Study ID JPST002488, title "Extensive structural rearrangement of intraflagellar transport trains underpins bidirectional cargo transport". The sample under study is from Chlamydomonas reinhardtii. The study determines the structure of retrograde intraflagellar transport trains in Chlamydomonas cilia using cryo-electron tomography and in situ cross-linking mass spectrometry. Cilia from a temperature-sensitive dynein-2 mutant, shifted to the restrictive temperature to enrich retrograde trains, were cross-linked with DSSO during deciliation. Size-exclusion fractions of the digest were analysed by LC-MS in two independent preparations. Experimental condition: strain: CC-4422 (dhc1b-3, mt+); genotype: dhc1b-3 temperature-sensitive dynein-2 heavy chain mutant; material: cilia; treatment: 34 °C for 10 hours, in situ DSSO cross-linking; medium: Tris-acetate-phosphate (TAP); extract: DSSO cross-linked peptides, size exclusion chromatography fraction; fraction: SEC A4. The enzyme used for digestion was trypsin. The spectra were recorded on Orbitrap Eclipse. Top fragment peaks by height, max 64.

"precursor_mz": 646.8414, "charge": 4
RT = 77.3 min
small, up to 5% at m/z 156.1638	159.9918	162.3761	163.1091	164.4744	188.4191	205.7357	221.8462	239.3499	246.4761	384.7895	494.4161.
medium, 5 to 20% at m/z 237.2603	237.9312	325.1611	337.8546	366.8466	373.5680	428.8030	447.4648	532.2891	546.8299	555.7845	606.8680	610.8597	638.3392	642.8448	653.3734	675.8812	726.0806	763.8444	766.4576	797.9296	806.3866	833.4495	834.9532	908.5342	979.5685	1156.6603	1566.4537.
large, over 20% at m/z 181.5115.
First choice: C[Carbamidomethyl]GAFKELLASSAEQLAAALLDHLR (good, 90%)
Modified residues: carbamidomethylation on C1; Explained intensity: 25%; Bond coverage: 9 of 23; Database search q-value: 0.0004
Annotation: 653.3734: y5, 766.4576: y6, 908.5342: y8, 979.5685: y9, 546.8299: y10^2, 610.8597: y11^2, 797.9296: y15^2, 532.2891: y15^3, 833.4495: y16^2, 806.3866: b7